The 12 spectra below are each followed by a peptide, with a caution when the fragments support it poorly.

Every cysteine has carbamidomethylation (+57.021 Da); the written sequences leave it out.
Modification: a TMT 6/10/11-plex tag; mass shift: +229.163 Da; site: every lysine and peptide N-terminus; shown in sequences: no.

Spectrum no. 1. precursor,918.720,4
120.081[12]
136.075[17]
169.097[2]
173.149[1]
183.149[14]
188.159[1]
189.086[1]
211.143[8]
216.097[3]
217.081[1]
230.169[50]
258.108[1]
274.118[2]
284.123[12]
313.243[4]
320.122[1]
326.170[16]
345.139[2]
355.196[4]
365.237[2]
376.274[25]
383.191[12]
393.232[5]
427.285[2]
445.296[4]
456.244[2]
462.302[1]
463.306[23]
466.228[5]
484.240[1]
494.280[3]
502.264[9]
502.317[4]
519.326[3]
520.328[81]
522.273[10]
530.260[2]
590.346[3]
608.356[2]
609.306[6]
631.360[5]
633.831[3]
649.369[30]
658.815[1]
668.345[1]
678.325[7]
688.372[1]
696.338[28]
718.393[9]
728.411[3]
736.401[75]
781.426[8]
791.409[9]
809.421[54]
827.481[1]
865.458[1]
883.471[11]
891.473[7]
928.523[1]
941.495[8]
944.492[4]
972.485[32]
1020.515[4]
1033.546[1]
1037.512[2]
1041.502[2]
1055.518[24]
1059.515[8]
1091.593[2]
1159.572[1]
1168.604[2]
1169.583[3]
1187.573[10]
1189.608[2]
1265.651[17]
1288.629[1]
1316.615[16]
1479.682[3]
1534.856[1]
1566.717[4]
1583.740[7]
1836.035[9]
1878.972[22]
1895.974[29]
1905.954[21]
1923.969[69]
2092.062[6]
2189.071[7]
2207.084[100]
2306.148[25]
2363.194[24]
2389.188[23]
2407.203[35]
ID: YESSLYSQEYSKPADVTPLN(deam)GFSEGSK
Est. probability: 90%
Ion assignments: 376.274 is y1 +K, 463.306 is y2 +S, 520.328 is y3 +G, 649.369 is y4 +E, 736.401 is y5 +S, 883.471 is y6 +F, 1055.518 is y8 +N(deam)G, 1168.604 is y9 +L, 1265.651 is y10 +P, 393.232 is b1 +Y, 522.273 is b2 +E, 609.306 is b3 +S, 696.338 is b4 +S, 809.421 is b5 +L, 972.485 is b6 +Y, 1059.515 is b7 +S, 1187.573 is b8 +Q, 1316.615 is b9 +E, 1479.682 is b10 +Y, 1566.717 is b11 +S, 1923.969 is b12 +K, 2092.062 is b14 +PA, 2207.084 is b15 +D, 2306.148 is b16 +V, 2407.203 is b17 +T, 445.296 is y2-18, 502.317 is y3-18, 631.360 is y4-18, 718.393 is y5-18, 865.458 is y6-18, 1037.512 is y8-18, 678.325 is b4-18, 791.409 is b5-18, 1041.502 is b7-18, 1905.954 is b12-18, 2189.071 is b15-18, 2389.188 is b17-18, 365.237 is a1, 494.280 is a2, 668.345 is a4, 781.426 is a5, 944.492 is a6, 1159.572 is a8, 1288.629 is a9, 1895.974 is a12, 169.097 is int. PA, 183.149 is int. PL-28, 189.086 is int. ES-28, 211.143 is int. PL, 216.097 is int. SQ, 217.081 is int. ES, 258.108 is int. QE, 284.123 is int. PAD, 320.122 is int. N(deam)GF, 326.170 is int. PLN(deam), 345.139 is int. SQE, 383.191 is int. PADV, 484.240 is int. PADVT, 530.260 is int. PLN(deam)GF, 590.346 is int. YSK-18, 608.356 is int. YSK, 120.081 is immonium F, 136.075 is immonium Y, 230.169 is cleaved tag

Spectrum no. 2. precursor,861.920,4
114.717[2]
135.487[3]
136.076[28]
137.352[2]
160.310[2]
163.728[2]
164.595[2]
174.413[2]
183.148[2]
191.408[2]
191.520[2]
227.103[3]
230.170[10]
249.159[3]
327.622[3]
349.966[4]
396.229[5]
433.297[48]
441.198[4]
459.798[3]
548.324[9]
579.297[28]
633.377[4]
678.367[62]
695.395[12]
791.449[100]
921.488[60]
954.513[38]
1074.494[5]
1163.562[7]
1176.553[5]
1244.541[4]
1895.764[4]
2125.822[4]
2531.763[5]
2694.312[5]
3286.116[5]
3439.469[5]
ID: NYQRKNDM(ox)DEPPPLDYGSGEDDGK at M+1
Est. probability: 50%
Also possible: NYQRKN(deam)DM(ox)DEPPPLDYGSGEDDGK (confidence 5%)
The extra dalton could be deamidation or an isotope peak.
Ion assignments, assuming the first: 433.297 is y2 +GK, 548.324 is y3 +D, 791.449 is b4, 396.229 is b4(2+), 136.076 is immonium Y, 230.170 is cleaved tag

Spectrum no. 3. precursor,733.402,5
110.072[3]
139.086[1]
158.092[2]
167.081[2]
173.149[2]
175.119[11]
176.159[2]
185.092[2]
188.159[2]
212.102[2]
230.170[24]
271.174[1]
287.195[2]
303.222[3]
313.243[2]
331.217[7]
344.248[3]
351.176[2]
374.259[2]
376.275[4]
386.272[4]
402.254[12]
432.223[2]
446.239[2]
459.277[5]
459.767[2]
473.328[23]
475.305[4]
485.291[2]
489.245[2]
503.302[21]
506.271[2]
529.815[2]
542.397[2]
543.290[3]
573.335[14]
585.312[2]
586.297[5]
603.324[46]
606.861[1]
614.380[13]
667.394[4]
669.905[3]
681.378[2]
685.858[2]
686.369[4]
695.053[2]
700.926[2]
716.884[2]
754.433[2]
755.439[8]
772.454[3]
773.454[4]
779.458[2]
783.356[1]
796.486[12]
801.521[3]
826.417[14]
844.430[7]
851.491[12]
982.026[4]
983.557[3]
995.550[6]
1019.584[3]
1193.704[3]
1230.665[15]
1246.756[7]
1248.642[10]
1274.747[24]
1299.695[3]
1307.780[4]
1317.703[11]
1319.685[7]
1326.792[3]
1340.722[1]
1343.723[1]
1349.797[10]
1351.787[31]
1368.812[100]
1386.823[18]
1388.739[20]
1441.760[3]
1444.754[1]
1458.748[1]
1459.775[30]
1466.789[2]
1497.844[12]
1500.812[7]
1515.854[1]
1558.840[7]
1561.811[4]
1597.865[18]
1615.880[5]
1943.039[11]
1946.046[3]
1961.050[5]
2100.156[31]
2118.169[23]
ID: KVDEGAGDSAAVASGGAQTLALAGSPAPSGHPK at M+1
Est. probability: 90%
Ion assignments: 376.275 is y1 +K, 473.328 is y2 +P, 754.433 is y5 +SGH, 851.491 is y6 +P, 1019.584 is y8 +PA, 1946.046 is y19, 801.521 is b3 +KVD, 529.815 is b6(2+) +EGA, 1230.665 is b8 +GD, 1317.703 is b9 +S, 1388.739 is b10 +A, 1459.775 is b11 +A, 1558.840 is b12 +V, 1615.880 is y15-17, 485.291 is b5-18(2+), 1299.695 is b9-18, 1441.760 is b11-18, 110.072 is immonium H, 230.170 is cleaved tag, 755.439 is y5 isotope

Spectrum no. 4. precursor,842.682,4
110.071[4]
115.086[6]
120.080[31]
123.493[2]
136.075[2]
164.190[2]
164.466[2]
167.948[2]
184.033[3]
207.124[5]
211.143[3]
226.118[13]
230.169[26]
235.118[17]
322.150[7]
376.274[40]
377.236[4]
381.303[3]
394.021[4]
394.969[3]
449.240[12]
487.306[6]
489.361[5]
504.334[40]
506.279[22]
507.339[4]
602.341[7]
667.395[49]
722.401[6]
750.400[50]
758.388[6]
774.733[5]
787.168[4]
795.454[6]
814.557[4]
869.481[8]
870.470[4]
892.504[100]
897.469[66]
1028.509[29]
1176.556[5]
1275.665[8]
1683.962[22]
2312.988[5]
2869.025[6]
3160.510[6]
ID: FEPFFMM(ox)IATPAPHSPWTAAPQYQK
Est. probability: 85%
Ion assignments: 376.274 is y1 +K, 504.334 is y2 +Q, 667.395 is y3 +Y, 795.454 is y4 +Q, 892.504 is y5 +P, 377.236 is b1 +F, 506.279 is b2 +E, 750.400 is b4 +PF, 897.469 is b5 +F, 1028.509 is b6 +M, 487.306 is y2-17, 722.401 is a4, 207.124 is int. PH-28, 226.118 is int. PQ, 235.118 is int. PH, 322.150 is int. PHS, 110.071 is immonium H, 120.080 is immonium F, 136.075 is immonium Y, 230.169 is cleaved tag

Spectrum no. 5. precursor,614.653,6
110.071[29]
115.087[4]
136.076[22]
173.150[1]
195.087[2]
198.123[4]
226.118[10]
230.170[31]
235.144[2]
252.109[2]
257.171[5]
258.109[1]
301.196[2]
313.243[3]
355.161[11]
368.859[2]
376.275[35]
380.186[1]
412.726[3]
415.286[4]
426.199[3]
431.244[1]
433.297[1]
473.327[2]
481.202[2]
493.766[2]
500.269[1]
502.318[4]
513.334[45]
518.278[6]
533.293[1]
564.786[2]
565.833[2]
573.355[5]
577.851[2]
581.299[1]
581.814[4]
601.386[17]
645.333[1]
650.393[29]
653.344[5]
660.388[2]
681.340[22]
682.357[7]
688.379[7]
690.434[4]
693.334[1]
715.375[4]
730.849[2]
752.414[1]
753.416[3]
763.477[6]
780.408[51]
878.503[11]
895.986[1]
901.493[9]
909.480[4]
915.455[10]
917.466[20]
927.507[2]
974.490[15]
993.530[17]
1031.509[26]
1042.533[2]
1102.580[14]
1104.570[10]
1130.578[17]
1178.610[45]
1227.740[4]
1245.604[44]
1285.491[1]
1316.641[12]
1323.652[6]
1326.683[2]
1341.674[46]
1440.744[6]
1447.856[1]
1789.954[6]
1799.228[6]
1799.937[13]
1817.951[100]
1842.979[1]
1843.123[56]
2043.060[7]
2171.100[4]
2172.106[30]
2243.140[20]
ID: NSSYVHGGVDASGKPQEAVYGQN(deam)DIHHK
Est. probability: 98%
Ion assignments: 376.275 is y1 +K, 513.334 is y2 +H, 257.171 is y2(2+), 650.393 is y3 +H, 763.477 is y4 +I, 878.503 is y5 +D, 993.530 is y6 +N(deam), 1178.610 is y8 +GQ, 1341.674 is y9 +Y, 1440.744 is y10 +V, 1326.683 is y20(2+), 431.244 is b2 +NS, 518.278 is b3 +S, 681.340 is b4 +Y, 780.408 is b5 +V, 917.466 is b6 +H, 974.490 is b7 +G, 1031.509 is b8 +G, 1130.578 is b9 +V, 1245.604 is b10 +D, 1316.641 is b11 +A, 730.849 is b13(2+) +SG, 1817.951 is b14 +K, 909.480 is b14(2+), 2043.060 is b16 +PQ, 2172.106 is b17 +E, 2243.140 is b18 +A, 1104.570 is y7-17, 581.299 is y8-17(2+), 1323.652 is y9-18, 500.269 is b3-18, 693.334 is b12-18(2+), 1799.937 is b14-18, 653.344 is a4, 752.414 is a5, 1102.580 is a9, 1789.954 is a14, 195.087 is int. HG, 198.123 is int. PQ-28, 226.118 is int. PQ, 252.109 is int. HGG, 258.109 is int. QE, 355.161 is int. PQE, 415.286 is int. GK, 426.199 is int. PQEA, 481.202 is int. N(deam)DIH, 502.318 is int. SGK, 573.355 is int. ASGK, 110.071 is immonium H, 136.076 is immonium Y, 230.170 is cleaved tag

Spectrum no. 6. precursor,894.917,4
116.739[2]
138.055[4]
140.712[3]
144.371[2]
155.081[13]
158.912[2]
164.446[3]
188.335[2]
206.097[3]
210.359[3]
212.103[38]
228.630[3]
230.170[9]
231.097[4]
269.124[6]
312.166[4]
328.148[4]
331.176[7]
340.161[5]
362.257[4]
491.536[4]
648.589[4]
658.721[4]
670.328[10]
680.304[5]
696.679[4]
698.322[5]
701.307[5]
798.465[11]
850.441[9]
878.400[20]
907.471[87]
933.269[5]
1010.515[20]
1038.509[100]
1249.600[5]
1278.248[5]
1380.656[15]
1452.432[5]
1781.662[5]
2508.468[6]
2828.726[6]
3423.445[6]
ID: LYQ(deam)SAGGMPGGMPGGFPGGGAPPSGGASSGPTIEEVD
Est. probability: 55%
Ion assignments: 850.441 is b6, 907.471 is b7 +G, 1038.509 is b8 +M, 1249.600 is b11 +PGG, 1380.656 is b12 +M, 1010.515 is a8, 155.081 is int. PG, 212.103 is int. PGG, 269.124 is int. PGGG, 340.161 is int. PGGGA, 230.170 is cleaved tag

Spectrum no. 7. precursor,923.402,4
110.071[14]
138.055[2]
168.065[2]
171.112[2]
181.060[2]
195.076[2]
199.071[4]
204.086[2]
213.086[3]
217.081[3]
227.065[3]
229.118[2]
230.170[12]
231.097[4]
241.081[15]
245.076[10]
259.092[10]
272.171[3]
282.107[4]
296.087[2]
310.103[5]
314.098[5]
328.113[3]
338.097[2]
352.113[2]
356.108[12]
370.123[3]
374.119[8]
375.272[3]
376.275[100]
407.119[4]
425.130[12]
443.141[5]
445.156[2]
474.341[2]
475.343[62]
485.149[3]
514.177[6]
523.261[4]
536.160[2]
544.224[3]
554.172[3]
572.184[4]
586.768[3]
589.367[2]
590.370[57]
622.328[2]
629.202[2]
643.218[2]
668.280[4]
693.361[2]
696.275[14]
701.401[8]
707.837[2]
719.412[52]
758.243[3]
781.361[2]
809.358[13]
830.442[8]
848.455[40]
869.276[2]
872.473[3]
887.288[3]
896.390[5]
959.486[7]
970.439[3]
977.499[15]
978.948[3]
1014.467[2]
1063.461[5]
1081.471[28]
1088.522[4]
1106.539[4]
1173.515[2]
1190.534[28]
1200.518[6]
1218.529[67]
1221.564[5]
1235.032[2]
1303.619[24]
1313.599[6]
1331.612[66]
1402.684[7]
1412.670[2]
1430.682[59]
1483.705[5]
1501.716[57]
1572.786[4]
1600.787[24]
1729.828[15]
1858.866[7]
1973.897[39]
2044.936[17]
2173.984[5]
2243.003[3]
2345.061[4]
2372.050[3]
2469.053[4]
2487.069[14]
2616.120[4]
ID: unknown

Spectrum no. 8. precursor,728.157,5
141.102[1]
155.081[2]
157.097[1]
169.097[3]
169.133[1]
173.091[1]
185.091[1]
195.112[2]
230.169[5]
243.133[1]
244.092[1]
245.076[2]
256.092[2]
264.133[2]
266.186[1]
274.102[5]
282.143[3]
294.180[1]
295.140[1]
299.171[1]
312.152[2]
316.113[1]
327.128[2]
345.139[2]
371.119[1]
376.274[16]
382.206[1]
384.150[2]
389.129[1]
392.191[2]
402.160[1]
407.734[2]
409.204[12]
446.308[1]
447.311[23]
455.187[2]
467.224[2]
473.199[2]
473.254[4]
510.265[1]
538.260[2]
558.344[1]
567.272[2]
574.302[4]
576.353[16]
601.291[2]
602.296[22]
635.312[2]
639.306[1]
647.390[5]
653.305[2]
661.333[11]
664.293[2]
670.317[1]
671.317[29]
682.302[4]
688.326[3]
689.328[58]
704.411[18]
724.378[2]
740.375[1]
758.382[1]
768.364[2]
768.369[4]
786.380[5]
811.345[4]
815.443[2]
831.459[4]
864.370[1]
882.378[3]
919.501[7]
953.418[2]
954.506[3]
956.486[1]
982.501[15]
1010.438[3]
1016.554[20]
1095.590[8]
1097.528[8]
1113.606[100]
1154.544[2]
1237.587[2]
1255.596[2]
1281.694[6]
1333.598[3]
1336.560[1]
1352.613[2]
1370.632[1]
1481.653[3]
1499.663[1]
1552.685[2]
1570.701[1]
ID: GEGESPPVN(deam)GTDEAAGATGDAIEPAPPSQGAEAK
Est. probability: 99%
Ion assignments: 376.274 is y1 +K, 447.311 is y2 +A, 576.353 is y3 +E, 647.390 is y4 +A, 704.411 is y5 +G, 919.501 is y7 +SQ, 1016.554 is y8 +P, 1113.606 is y9 +P, 1281.694 is y11 +PA, 473.254 is b3 +GEG, 602.296 is b4 +E, 689.328 is b5 +S, 786.380 is b6 +P, 982.501 is b8 +PV, 1097.528 is b9 +N(deam), 1154.544 is b10 +G, 1255.596 is b11 +T, 1370.632 is b12 +D, 1499.663 is b13 +E, 1570.701 is b14 +A, 558.344 is y3-18, 815.443 is y6-17, 407.734 is y6-18(2+), 1095.590 is y9-18, 671.317 is b5-18, 768.369 is b6-18, 1237.587 is b11-18, 1352.613 is b12-18, 1481.653 is b13-18, 1552.685 is b14-18, 574.302 is a4, 661.333 is a5, 758.382 is a6, 954.506 is a8, 141.102 is int. PA-28, 155.081 is int. AT-18, 157.097 is int. SP-28, 169.097 is int. PA, 173.091 is int. AT, 185.091 is int. SP, 195.112 is int. PP, 243.133 is int. IE, 244.092 is int. GDA, 245.076 is int. DE, 256.092 is int. GES-18, 264.133 is int. SPP-18, 274.102 is int. GES, 282.143 is int. SPP, 294.180 is int. PPV, 312.152 is int. PVN(deam), 316.113 is int. EGE, 345.139 is int. ATGD, 389.129 is int. N(deam)GTD, 409.204 is int. PPVN(deam), 467.224 is int. PPSQG, 538.260 is int. PPSQGA, 567.272 is int. PPVN(deam)GT, 230.169 is cleaved tag

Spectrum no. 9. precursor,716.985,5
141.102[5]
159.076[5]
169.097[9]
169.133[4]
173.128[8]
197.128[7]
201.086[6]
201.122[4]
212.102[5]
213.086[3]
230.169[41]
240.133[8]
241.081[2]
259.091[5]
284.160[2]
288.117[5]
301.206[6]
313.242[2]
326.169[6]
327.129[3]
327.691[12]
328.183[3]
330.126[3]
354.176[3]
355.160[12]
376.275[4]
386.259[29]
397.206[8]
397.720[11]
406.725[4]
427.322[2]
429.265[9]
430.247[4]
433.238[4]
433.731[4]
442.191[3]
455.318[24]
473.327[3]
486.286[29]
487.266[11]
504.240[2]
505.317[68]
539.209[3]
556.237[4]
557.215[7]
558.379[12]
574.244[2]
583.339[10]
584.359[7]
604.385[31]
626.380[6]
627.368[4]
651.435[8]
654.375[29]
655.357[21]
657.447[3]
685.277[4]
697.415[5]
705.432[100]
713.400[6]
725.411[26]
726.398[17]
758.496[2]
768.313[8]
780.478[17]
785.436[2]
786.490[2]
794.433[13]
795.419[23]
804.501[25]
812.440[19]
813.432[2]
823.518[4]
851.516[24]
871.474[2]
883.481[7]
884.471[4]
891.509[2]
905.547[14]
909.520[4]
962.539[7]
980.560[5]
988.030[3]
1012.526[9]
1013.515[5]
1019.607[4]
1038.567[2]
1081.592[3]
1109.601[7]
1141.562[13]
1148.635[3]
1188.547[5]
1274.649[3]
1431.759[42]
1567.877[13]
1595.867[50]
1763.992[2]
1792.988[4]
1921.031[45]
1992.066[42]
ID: AQGPAASAEEPKPVEAPAAN(deam)SDQTVTVKE
Est. probability: 55%
Also possible: AQGPAASAEEPKPVEAPAANSDQTVTVKE at M+1 (confidence 35%)
The extra dalton could be deamidation or an isotope peak.
Ion assignments, assuming the first: 505.317 is y2 +KE, 604.385 is y3 +V, 705.432 is y4 +T, 804.501 is y5 +V, 905.547 is y6 +T, 1148.635 is y8 +DQ, 795.419 is y13(2+), 301.206 is b1 +A, 429.265 is b2 +Q, 486.286 is b3 +G, 583.339 is b4 +P, 654.375 is b5 +A, 725.411 is b6 +A, 812.440 is b7 +S, 883.481 is b8 +A, 1012.526 is b9 +E, 1141.562 is b10 +E, 1595.867 is b12 +PK, 1921.031 is b15 +PVE, 1992.066 is b16 +A, 1274.649 is b22(2+), 786.490 is y5-18, 794.433 is b7-18, 988.030 is b16-17(2+), 626.380 is a5, 697.415 is a6, 1567.877 is a12, 141.102 is int. PA-28, 159.076 is int. AS, 169.097 is int. PA, 169.133 is int. PV-28, 173.128 is int. TV-28, 197.128 is int. PV, 201.086 is int. AE, 201.122 is int. TV, 240.133 is int. PAA, 241.081 is int. EE-18, 259.091 is int. EE, 288.117 is int. SAE, 326.169 is int. PVE, 330.126 is int. AEE, 354.176 is int. QGPA, 355.160 is int. PAAN(deam), 397.206 is int. PVEA, 427.322 is int. PK-28, 442.191 is int. PAAN(deam)S, 455.318 is int. PK, 557.215 is int. PAAN(deam)SD, 558.379 is int. TVK, 584.359 is int. EPK, 651.435 is int. PKPV, 657.447 is int. VTVK, 713.400 is int. EEPK, 780.478 is int. PKPVE, 851.516 is int. PKPVEA, 230.169 is cleaved tag

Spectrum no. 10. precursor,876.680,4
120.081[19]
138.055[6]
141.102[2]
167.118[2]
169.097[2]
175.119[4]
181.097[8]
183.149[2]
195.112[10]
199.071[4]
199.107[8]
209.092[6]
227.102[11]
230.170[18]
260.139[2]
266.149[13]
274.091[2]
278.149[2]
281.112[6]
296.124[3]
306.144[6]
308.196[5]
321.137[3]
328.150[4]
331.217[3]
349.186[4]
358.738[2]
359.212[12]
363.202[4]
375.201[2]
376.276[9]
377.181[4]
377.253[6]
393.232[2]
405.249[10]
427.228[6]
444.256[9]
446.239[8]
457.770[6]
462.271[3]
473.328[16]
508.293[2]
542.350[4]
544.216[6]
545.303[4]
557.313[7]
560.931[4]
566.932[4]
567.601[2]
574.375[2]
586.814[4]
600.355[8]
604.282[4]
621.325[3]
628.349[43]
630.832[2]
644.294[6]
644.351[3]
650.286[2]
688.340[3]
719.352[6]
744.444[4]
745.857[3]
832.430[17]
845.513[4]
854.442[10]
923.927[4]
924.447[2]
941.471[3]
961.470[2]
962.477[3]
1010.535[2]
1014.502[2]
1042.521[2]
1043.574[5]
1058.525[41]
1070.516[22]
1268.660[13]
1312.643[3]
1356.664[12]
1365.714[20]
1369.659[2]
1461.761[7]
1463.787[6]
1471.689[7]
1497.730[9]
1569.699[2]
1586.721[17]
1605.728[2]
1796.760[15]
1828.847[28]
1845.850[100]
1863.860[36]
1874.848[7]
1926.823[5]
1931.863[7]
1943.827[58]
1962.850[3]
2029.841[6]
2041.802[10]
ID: EPTAPESELEGQPT(ph)PPAPPPLPETWTPTAR at M+1
Est. probability: 99%
Ion assignments: 175.119 is y1 +R, 444.256 is y4 +PTA, 545.303 is y5 +T, 832.430 is y7 +TW, 961.470 is y8 +E, 1058.525 is y9 +P, 1268.660 is y11 +PL, 1365.714 is y12 +P, 359.212 is b1 +E, 557.313 is b3 +PT, 628.349 is b4 +A, 854.442 is b6 +PE, 941.471 is b7 +S, 1070.516 is b8 +E, 1312.643 is b10 +LE, 1369.659 is b11 +G, 1497.730 is b12 +Q, 427.228 is y4-17, 331.217 is a1, 600.355 is a4, 1042.521 is a8, 266.149 is int. PPA, 308.196 is int. PPL, 328.150 is int. PET, 363.202 is int. PPAP, 405.249 is int. PPPL, 544.216 is int. PT(ph)PPA, 230.170 is cleaved tag, 962.477 is y8 isotope

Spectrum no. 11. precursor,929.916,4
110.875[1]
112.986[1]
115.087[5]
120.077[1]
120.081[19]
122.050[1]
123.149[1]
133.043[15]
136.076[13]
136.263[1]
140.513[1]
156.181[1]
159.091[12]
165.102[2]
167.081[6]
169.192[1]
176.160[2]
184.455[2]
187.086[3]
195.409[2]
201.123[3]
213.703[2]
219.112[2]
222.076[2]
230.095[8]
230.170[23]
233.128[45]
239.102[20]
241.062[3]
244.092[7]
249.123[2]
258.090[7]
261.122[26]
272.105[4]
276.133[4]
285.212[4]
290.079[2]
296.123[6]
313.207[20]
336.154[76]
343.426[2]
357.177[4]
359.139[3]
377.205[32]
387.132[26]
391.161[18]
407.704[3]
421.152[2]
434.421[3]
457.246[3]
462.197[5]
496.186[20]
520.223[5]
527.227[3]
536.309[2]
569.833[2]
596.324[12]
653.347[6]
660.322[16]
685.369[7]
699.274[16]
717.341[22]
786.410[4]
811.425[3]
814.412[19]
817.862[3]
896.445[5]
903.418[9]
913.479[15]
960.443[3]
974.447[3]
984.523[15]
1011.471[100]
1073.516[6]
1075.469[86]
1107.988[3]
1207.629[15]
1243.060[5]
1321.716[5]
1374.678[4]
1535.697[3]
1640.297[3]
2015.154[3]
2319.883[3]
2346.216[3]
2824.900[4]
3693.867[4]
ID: M(ox)PGEGWGDPCELCPKDDEVAFQDLCPYG
Est. probability: 90%
Ion assignments: 239.102 is y2 +YG, 336.154 is y3 +P, 496.186 is y4 +C, 377.205 is b1 +M(ox), 660.322 is b4 +PGE, 717.341 is b5 +G, 903.418 is b6 +W, 960.443 is b7 +G, 1075.469 is b8 +D, 596.324 is b4-64, 653.347 is b5-64, 896.445 is b7-64, 1011.471 is b8-64, 244.092 is int. GEG, 357.177 is int. QDL, 387.132 is int. PCE, 391.161 is int. FQD, 421.152 is int. CPY, 462.197 is int. AFQD, 527.227 is int. PGEGW, 685.369 is int. PKDD, 814.412 is int. PKDDE, 913.479 is int. PKDDEV, 120.081 is immonium F, 133.043 is immonium C(cam), 136.076 is immonium Y, 159.091 is immonium W, 230.170 is cleaved tag

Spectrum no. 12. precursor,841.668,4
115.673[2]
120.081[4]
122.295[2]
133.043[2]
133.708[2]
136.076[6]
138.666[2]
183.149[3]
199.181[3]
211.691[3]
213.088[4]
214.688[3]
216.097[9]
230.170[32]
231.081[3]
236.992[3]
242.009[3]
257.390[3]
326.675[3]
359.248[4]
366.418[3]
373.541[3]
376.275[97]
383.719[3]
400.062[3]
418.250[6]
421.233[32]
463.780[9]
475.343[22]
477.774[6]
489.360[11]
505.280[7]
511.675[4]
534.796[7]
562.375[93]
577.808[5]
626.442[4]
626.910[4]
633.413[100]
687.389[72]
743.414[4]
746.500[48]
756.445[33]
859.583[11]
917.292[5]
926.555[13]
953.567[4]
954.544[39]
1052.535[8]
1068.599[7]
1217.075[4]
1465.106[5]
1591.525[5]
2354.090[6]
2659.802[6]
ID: TSSLS(ph)PGLNTSN(deam)GDGSETETTSAILASVK
Est. probability: 75%
Also possible: TSSLS(ph)PGLNTSNGDGSETETTSAILASVK at M+1 (confidence 10%)
The extra dalton could be deamidation or an isotope peak.
Ion assignments, assuming the first: 376.275 is y1 +K, 475.343 is y2 +V, 562.375 is y3 +S, 633.413 is y4 +A, 746.500 is y5 +L, 859.583 is y6 +I, 418.250 is b2 +TS, 505.280 is b3 +S, 359.248 is y1-17, 687.389 is b5-98, 954.544 is b8-98, 1068.599 is b9-98, 216.097 is int. NT, 230.170 is cleaved tag

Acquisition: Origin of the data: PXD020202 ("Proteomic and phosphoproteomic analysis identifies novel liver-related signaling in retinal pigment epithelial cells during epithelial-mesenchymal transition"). The sample under study is from Homo sapiens. Digested with trypsin. These spectra were measured on Q Exactive. Processing: isotope clusters collapsed and converted to charge 1; other peaks left as measured.